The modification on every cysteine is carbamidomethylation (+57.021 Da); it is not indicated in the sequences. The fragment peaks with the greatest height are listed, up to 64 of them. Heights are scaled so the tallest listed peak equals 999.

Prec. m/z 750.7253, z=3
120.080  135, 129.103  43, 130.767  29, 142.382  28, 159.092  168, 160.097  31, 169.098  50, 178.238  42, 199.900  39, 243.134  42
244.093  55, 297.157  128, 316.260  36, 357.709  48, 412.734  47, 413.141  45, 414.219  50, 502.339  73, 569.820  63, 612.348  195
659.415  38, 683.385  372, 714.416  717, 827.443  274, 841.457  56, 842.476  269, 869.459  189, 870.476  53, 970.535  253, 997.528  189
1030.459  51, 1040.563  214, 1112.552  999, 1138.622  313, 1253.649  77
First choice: RVNLEAWQDPAQQPDILTR
Confidence in the match: 0.99
Mods: none; Bond coverage: 9 of 18; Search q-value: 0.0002; From protein: Peroxidase-like isoform X1 (LOC113496802, A0A7E5VUD9); Residues: 760-778; Precursor neutral mass: 2249.154 Da
Annotation: 1112.552 b9+, 714.416 y6+, 683.385 b6+, 1138.622 y10+, 842.476 y7+, 970.535 y8+, 612.348 b5+, 869.459 b7+, 997.528 b8+, 159.092 W immonium, 120.080 b2-NH3++, 297.157 int(PAQ), 1253.649 y11+, 502.339 y4+, 569.820 y10++, 244.093 int(QD), 169.098 int(PA), 357.709 y6++, 412.734 y7-H2O++, 243.134 int(LE), 160.097 W immonium M+1

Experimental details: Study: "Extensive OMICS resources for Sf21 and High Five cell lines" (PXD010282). Organisms in this study: Spodoptera frugiperda and Trichoplusia ni. Enzymatic digestion was performed using trypsin. Where isotope peaks gave a fragment's charge, it was converted to its singly charged m/z.